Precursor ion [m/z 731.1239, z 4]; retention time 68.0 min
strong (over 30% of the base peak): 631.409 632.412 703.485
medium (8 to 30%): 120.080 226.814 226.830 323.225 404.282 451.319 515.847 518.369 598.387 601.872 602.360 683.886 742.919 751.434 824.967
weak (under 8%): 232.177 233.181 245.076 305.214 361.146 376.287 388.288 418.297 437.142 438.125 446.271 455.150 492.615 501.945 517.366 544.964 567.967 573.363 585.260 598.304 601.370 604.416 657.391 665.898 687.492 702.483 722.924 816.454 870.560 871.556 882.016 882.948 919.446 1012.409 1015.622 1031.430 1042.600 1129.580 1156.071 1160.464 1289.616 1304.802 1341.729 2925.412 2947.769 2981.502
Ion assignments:
y(1) +K[TMTpro] 451.319
y(2) +F 598.387
y(3)²⁺ +K[TMTpro] 515.847
y(4)²⁺ +D 573.363
y(5)²⁺ +G 601.872
y(6)²⁺ +Q 665.898
y(7)²⁺ +N 722.924
y(8)²⁺ +G 751.434
y(9)²⁺ +F 824.967
b(6) 585.260
b(10) 1031.430
b(11) +E 1160.464
y(6)-NH3²⁺ 657.391
y(8)-NH3²⁺ 742.919
y(9)-NH3²⁺ 816.454
b(5)-NH3 455.150
immonium F 120.080
whole tag 305.214
Rank 1: NGDGQITTEDELFGNQGDK[TMTpro]FK[TMTpro] (confidence 99%)
Molecular formula: C114[13C]14H199N29[15N]4O44
Calculated monoisotopic mass: 2920.4700 Da
Intensity explained: 32%
Cleavages seen: 12 of 20
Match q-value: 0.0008
Source protein: EF-hand domain-containing protein (Bd2723, Q6MJP7)
Position in protein: 263-283
Organism: Bdellovibrio bacteriovorus
Precursor neutral mass: 2920.466 Da
Order not shown by the fragments: N1-I6, T7-D10

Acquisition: Protease used: trypsin. MS/MS acquired on Orbitrap Fusion Lumos.